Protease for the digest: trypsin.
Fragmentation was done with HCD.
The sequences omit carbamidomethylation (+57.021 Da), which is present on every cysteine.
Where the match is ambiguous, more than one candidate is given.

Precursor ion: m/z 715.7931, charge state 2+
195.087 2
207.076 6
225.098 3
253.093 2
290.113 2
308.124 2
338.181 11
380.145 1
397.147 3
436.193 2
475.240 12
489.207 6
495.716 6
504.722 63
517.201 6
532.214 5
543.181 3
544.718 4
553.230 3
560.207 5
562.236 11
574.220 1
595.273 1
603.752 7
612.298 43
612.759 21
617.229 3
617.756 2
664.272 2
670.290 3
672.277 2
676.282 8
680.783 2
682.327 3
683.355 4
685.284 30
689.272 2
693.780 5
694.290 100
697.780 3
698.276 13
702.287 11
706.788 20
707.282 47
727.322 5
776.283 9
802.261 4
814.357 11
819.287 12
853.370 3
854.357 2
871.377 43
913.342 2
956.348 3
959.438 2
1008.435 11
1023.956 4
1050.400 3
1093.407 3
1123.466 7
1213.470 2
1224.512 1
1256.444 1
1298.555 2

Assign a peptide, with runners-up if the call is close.
[Carbamyl]-YTDHGSDHHYR, probability 0.99

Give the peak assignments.
HG internal 195.087, b1+ 207.076, DH-CO internal 225.098, DH internal 253.093, b2-H2O+ 290.113, b2+ 308.124, y2+ 338.181, DHGS internal 397.147, y7++ 436.193, y3+ 475.240, y8-H2O++ 495.716, y8++ 504.722, a4+ 532.214, y9-H2O++ 553.230, b4+ 560.207, y9++ 562.236, y4-NH3+ 595.273, y10-H2O++ 603.752, y4+ 612.298, y10++ 612.759, b5+ 617.229, prec-H2O++ 706.788, prec-NH3++ 707.282, y5+ 727.322, y6+ 814.357, b7+ 819.287, y7-H2O+ 853.370, y7-NH3+ 854.357, y7+ 871.377, b8+ 956.348, y8+ 1008.435, b9+ 1093.407, y9+ 1123.466, y10+ 1224.512

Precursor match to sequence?
Theory gives m/z 715.7952; the error is then -3.0 ppm.

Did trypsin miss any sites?
No.